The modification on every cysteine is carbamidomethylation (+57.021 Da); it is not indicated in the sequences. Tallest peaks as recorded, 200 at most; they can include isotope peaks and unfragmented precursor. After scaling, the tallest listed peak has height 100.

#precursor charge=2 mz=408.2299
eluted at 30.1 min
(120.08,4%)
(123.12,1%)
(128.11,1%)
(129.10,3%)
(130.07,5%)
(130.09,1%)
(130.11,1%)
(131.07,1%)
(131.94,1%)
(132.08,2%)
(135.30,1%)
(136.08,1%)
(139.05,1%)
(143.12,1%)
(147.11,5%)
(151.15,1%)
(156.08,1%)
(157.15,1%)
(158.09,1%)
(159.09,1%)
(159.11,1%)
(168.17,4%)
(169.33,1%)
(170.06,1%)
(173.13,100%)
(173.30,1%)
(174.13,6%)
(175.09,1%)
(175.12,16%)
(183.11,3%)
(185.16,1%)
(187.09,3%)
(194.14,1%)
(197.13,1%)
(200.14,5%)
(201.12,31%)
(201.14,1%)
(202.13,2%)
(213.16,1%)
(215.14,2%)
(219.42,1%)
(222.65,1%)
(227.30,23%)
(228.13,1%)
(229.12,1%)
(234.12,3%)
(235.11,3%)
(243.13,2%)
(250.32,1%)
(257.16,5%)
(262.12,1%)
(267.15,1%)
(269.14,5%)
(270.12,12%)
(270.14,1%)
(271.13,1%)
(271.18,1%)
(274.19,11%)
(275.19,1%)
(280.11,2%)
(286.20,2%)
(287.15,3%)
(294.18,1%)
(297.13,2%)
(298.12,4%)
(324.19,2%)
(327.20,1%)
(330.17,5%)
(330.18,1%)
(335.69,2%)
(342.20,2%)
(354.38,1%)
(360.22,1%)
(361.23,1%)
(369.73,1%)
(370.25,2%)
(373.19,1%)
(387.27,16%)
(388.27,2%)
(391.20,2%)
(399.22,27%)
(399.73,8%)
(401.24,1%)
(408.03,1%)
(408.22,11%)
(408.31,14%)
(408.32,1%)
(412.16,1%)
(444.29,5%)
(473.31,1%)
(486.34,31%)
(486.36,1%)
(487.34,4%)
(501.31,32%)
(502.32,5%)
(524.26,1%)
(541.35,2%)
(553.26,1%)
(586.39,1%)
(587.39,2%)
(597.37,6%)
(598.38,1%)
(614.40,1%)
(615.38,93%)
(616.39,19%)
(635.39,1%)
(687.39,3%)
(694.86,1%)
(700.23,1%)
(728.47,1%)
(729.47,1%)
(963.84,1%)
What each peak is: [(175.12, "y1"), (274.19, "y2"), (387.27, "y3"), (444.29, "y4"), (222.65, "y4^2"), (501.31, "y5"), (687.39, "y6"), (158.09, "y1-NH3"), (257.16, "y2-NH3"), (370.25, "y3-NH3"), (335.69, "y6-NH3^2"), (297.13, "b2-H2O"), (298.12, "b2-NH3"), (412.16, "b4-NH3"), (524.26, "b5-H2O"), (287.15, "a2"), (399.22, "parent-H2O^2"), (228.13, "int(GGL)"), (327.20, "int(GGLV)"), (159.09, "Imm-W"), (275.19, "y2 isotope"), (388.27, "y3 isotope"), (399.73, "parent-H2O^2 isotope"), (502.32, "y5 isotope")]
ID: QWGGLVR (confidence 99%)
Chemical formula: C37H58N12O9 | Theoretical neutral mass: 814.4450 Da | Mass error: +0.3 ppm | Share of listed intensity explained: 25% | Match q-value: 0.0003 | Organism: Homo sapiens | Neutral mass: 814.445 Da | Order not fixed by the main ion series: none

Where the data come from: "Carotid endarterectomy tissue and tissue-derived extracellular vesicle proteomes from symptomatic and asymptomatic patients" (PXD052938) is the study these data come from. Taxonomy: Homo sapiens. The protease here was trypsin. Acquisition details: instrument Orbitrap Exploris 480, fragmentation HCD.